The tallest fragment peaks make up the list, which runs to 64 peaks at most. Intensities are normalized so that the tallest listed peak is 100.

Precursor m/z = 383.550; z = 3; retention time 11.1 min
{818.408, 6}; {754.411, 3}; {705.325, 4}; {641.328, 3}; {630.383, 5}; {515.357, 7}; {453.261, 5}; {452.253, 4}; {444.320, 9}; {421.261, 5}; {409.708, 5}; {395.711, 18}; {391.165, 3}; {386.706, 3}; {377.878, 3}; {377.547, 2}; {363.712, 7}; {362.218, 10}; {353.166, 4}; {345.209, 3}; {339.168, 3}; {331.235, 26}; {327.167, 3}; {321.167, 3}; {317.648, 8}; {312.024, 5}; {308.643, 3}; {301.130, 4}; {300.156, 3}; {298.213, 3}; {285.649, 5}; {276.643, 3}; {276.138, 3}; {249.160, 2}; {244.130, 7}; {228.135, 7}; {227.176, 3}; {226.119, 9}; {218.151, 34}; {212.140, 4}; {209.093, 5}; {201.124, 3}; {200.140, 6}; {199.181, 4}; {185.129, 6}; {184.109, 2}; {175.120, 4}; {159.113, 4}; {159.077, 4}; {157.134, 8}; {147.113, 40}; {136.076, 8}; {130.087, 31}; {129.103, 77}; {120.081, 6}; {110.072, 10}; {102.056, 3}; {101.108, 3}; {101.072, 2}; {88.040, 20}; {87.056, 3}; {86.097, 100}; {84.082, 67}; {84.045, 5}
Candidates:
- DKM[Oxidation]KDAIIAK: 0.99
Formula: C49H89N13O16S; Monoisotopic mass: 1147.6271 Da; Matched intensity: 81%; Bond coverage: 9 of 9; From protein: Programmed cell death 6-interacting protein (PDCD6IP, Q8WUM4); Taxon: Homo sapiens; Residues the ladder does not order: none
Fragment assignments: Imm-K-NH3 84.082, Imm-L/I 86.097, a1 88.040, Imm-K 101.108, y1-H2O 129.103, y1-NH3 130.087, y1 147.113, internal-AI-CO 157.134, internal-AI 185.129, internal-II-CO 199.181, y2-H2O 200.140, y2-NH3 201.124, y2 218.151, b2-H2O 226.119, internal-II 227.176, b2 244.130, internal-KM[Oxidation] 276.138, internal-AII 298.213, internal-DAI 300.156, b5-H2O 2+ 308.643, b5 2+ 317.648, b3-CH4SO 327.167, y3 331.235, y9 3+ 345.209, b6 2+ 353.166, prec-CH4SO 3+ 362.218, prec-H2O 3+ 377.547, prec-NH3 3+ 377.878, b3 391.165, b7 2+ 409.708, y8-CH4SO 2+ 421.261, y4 444.320, y8 2+ 453.261, y5 515.357, y6 630.383, b6-CH4SO 641.328, b6 705.325, b7-CH4SO 754.411, b7 818.408

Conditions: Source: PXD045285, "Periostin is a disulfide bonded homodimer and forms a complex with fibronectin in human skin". Sampled organism(s): Homo sapiens. Conditions of this sample: material: pulmonary fibroblasts; fraction: gel band 7; extract: silver-stained gel band, in-gel tryptic digest. Digestion: trypsin. Fragmentation was carried out by HCD, with Orbitrap Eclipse as the instrument.